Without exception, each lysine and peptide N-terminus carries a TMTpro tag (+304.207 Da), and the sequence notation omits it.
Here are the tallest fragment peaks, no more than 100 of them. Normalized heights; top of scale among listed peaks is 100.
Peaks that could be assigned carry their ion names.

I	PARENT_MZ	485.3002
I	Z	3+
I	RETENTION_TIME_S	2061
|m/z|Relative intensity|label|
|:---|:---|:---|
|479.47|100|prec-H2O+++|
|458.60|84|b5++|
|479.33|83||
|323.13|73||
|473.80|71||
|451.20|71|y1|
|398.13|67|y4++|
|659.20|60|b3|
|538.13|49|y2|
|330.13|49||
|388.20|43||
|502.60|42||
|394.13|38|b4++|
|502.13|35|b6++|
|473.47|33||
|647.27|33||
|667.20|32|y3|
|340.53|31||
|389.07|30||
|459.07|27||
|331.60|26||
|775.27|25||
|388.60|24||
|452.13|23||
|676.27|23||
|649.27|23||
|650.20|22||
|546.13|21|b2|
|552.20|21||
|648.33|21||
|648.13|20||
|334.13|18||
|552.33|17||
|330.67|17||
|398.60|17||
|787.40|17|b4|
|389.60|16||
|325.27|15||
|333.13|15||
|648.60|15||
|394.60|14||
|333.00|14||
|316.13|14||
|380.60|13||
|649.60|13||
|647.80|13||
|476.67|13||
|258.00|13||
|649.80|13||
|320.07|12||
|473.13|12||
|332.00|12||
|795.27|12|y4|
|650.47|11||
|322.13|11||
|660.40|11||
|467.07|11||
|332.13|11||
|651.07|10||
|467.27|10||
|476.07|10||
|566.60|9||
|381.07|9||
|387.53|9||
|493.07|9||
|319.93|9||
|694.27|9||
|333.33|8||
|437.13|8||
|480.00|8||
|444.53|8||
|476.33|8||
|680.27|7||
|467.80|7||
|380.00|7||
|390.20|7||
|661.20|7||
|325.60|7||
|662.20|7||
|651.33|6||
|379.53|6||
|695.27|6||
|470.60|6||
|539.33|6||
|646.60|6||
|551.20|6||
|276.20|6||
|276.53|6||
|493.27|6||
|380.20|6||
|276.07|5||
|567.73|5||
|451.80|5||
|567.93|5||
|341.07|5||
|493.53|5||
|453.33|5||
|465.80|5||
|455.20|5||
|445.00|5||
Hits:
  QLIQESK: 90%
Mods: only the fixed ones | Precursor mass error: -0.7 ppm | Protein match: Protein Red (IK, Q13123) | Residues: 145-151 | Taxon: Homo sapiens | Order not shown by the fragments: Q1-L2

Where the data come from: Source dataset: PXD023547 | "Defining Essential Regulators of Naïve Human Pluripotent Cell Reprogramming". Material from Homo sapiens was analysed. Sample conditions: material: pluripotent stem cell chromatin; extract: anti-PCGF3+5 chromatin immunoprecipitation (RIME). Digested with trypsin. Acquisition: CID on Orbitrap Fusion Lumos. Fragments were measured at unit resolution, so match them within 0.5 m/z.